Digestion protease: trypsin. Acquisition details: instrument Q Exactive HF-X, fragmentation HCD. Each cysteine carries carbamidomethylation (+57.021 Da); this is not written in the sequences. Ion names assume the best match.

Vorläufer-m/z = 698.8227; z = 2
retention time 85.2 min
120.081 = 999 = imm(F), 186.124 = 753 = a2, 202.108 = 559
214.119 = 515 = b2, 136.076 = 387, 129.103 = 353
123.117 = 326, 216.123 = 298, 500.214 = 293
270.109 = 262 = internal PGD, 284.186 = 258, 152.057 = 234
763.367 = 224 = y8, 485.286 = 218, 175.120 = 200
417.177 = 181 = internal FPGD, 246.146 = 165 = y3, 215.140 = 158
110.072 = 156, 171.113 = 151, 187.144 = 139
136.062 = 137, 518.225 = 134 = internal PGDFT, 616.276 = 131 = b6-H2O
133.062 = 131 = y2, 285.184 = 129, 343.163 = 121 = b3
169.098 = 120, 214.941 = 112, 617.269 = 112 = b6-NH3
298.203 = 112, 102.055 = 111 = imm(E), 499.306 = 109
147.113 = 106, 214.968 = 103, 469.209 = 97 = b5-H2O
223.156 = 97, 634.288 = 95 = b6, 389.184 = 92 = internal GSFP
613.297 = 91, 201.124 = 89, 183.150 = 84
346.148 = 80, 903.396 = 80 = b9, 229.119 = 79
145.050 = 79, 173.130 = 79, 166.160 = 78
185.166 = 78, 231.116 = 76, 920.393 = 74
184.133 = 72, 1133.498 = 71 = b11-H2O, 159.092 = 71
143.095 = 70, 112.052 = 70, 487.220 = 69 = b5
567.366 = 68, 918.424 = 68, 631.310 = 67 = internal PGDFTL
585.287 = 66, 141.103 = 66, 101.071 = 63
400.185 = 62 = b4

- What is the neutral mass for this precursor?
  The calculation (m/z − 1.00728) × 2 returns 1395.631 Da.

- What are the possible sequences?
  {"NVEGSFPGDFTLGG": 0.99}